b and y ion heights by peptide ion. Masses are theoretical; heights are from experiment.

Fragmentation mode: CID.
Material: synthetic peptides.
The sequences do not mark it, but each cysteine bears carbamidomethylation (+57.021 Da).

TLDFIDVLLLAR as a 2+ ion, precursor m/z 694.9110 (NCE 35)
215.139 | 127 "b2"
246.156 | 166 "y2"
330.166 | 255 "b3"
342.742 | 10 "y6(2+)"
359.240 | 590 "y3"
400.255 | 27 "y7(2+)"
472.324 | 638 "y4"
477.234 | 245 "b4"
530.332 | 72 "y9(2+)"
585.408 | 461 "y5"
587.845 | 70 "y10(2+)"
590.318 | 338 "b5"
644.387 | 40 "y11(2+)"
684.477 | 157 "y6"
705.345 | 100 "b6"
799.504 | 999 "y7"
804.414 | 159 "b7"
912.588 | 427 "y8"
917.498 | 332 "b8"
1030.582 | 458 "b9"
1059.656 | 170 "y9"
1143.666 | 359 "b10"
1174.683 | 780 "y10"
1214.703 | 324 "b11"

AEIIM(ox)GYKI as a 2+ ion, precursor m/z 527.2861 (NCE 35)
201.087 | 431 "b2"
260.197 | 410 "y2"
314.162 | 386 "y5(2+)"
314.171 | 386 "b3"
370.704 | 44 "y6(2+)"
423.260 | 67 "y3"
427.246 | 660 "y7(2+)"
427.255 | 660 "b4"
461.739 | 601 "b8(2+)"
480.282 | 408 "y4"
491.768 | 77 "y8(2+)"
574.291 | 260 "b5"
627.317 | 572 "y5"
631.312 | 54 "b6"
740.401 | 774 "y6"
794.375 | 972 "b7"
853.485 | 999 "y7"
922.470 | 475 "b8"
982.528 | 17 "y8"

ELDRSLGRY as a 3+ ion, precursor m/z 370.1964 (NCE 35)
169.595 | 1 "y2(2+)"
182.081 | 9 "y1"
243.134 | 3 "b2"
254.648 | 16 "y4(2+)"
257.635 | 1 "b4(2+)"
301.151 | 1 "b5(2+)"
338.182 | 8 "y2"
358.161 | 135 "b3"
395.204 | 999 "y3"
433.728 | 70 "y7(2+)"
464.254 | 11 "b8(2+)"
490.270 | 2 "y8(2+)"
508.288 | 30 "y4"
514.262 | 1 "b4"
595.320 | 12 "y5"
601.294 | 1 "b5"
714.378 | 1 "b6"